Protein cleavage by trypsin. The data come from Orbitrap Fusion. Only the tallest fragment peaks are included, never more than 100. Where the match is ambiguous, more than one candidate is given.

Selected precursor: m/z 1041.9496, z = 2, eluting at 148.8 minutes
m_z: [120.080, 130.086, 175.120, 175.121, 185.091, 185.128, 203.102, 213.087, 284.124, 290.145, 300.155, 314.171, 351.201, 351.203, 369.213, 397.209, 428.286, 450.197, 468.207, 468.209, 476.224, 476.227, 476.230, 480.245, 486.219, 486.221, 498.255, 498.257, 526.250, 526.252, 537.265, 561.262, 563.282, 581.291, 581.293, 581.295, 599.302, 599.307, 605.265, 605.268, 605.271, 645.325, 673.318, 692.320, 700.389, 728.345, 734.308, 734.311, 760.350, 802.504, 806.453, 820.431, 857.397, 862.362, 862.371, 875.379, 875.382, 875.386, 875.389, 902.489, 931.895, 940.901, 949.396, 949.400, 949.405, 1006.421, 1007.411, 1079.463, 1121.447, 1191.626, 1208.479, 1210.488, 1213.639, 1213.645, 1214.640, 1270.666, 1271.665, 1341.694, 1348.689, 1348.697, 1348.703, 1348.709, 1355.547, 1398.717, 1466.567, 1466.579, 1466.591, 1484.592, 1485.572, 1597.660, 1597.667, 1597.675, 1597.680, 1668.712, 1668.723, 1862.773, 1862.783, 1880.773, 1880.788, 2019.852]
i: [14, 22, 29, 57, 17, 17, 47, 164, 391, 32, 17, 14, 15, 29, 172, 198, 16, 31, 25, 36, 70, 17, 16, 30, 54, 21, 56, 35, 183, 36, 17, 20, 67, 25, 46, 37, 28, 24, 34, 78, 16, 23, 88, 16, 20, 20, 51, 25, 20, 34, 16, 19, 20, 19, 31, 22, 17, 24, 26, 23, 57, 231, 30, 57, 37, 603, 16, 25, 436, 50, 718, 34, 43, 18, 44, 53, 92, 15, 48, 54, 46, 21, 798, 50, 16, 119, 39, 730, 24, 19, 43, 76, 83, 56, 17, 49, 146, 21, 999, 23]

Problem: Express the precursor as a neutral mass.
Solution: 2081.885 Da, where the mass equals 2 times (m/z − 1.00728).

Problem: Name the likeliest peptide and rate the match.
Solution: TTPDAIEFSDGSQEEWDR (very high, 99%)

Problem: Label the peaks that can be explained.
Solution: y1 (175.120) | y2 (290.145) | y3 (476.224) | y4 (605.268) | y5 (734.311) | y6 (862.371) | y7 (949.400) | y8 (1006.421) | y9 (1121.447) | y10 (1208.479) | y11 (1355.547) | y12 (1484.592) | y13 (1597.675) | y14 (1668.712) | y16 (1880.788) | y16++ (940.901) | b2 (203.102) | b3 (300.155) | b5 (486.219) | b6 (599.302) | b7 (728.345) | y12-H2O (1466.579) | y16-H2O (1862.783) | y16-H2O++ (931.895) | b2-H2O (185.091) | b5-H2O (468.209) | b6-H2O (581.293) | b8-H2O (857.397) | internal-AI (185.128) | internal-PD (213.087) | internal-PDA (284.124) | internal-AIE (314.171) | internal-PDAI (397.209) | internal-PDAIE (526.250) | internal-PDAIEF (673.318) | imm. F (120.080)

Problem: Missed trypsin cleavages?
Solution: There are none.

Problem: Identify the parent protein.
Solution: Phosphoenolpyruvate carboxykinase [GTP] (pckG, A0A2X0VD47), residues 31 to 48.

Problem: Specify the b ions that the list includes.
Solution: b2, b3, b5, b6 and b7.